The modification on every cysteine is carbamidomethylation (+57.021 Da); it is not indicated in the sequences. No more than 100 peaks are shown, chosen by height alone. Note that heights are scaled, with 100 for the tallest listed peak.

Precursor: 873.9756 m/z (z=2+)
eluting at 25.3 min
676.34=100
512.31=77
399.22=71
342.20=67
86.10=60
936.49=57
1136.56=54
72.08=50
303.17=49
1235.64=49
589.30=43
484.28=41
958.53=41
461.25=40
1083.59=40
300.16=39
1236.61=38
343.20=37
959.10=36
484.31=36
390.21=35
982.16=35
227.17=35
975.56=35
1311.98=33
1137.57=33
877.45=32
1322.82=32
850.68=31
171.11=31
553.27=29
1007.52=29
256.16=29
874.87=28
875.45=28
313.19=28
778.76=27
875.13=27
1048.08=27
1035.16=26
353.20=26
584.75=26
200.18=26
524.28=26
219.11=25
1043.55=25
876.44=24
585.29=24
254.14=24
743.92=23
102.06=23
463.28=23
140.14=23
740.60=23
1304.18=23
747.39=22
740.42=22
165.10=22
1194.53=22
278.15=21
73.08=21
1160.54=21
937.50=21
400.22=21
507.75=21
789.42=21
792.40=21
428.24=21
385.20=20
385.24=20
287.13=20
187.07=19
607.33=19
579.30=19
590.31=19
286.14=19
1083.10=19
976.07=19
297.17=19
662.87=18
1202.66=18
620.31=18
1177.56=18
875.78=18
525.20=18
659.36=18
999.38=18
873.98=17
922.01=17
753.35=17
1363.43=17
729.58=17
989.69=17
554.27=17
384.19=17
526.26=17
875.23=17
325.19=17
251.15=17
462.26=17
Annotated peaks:
- 303.17: y2 +QR
- 390.21: y3 +S
- 461.25: y4 +A
- 589.30: y5 +Q
- 676.34: y6 +S
- 789.42: y7 +L
- 936.49: y8 +F
- 1007.52: y9 +A
- 1136.56: y10 +E
- 1235.64: y11 +V
- 227.17: b2 +LL
- 342.20: b3 +D
- 512.31: b5 +AV
- 740.42: b7 +VE
- 958.53: b9 +AF
- 484.31: a5
- 286.14: int. DAV
- 287.13: int. SQA
- 385.20: int. DAVV
- 399.22: int. LDAV
- 400.22: int. LSQA
- 72.08: imm V
- 86.10: imm L/I
- 102.06: imm E
- 937.50: y8 M+1
- 1137.57: y10 M+1
ID: LLDAVVEAFLSQASQR [very high]
Error: +3.1 ppm | Cleavages seen: 12 of 15 | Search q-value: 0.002

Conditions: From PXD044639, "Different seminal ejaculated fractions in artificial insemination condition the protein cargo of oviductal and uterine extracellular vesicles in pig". This sample is of Sus scrofa domesticus origin. Sample conditions: strain: Large White x Landrace crossbred sows; time: day 6 after onset of estrus or insemination; method: Agilent 6550 Q-TOF, reversed-phase C18, positive ESI, auto MS/MS. Peptides were produced with trypsin as the protease. The method of fragmentation was CID.